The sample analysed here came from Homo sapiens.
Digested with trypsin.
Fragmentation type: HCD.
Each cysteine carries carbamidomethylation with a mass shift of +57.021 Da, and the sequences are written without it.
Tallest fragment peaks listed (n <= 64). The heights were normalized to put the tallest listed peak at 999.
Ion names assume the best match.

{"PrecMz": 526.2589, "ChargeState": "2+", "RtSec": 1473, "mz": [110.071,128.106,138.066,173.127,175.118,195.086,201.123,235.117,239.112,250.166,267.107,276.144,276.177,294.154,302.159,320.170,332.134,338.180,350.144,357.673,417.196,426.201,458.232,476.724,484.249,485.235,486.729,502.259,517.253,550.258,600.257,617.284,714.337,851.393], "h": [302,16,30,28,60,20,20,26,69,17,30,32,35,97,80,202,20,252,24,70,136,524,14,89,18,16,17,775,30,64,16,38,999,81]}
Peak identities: 110.071 [imm. H], 173.127 [a2], 175.118 [y1], 201.123 [b2], 235.117 [int HP], 239.112 [int TH], 320.170 [b3-H2O], 338.180 [b3], 350.144 [int HPD], 357.673 [y6^2+], 417.196 [y7-H2O^2+], 426.201 [y7^2+], 476.724 [y8^2+], 484.249 [y4-H2O], 485.235 [y4-NH3], 502.259 [y4], 517.253 [prec-H2O^2+], 550.258 [b5], 600.257 [y5-NH3], 617.284 [y5], 714.337 [y6], 851.393 [y7]
Plausible peptides:
1. VTHPDPTER, 99%
Molecular formula: C44H70N14O16; Calculated monoisotopic mass: 1050.5094 Da; Bond coverage: 6 of 8; Protein's organism: Homo sapiens; Neutral mass: 1050.503 Da; Order not fixed by the main ion series: P6-E8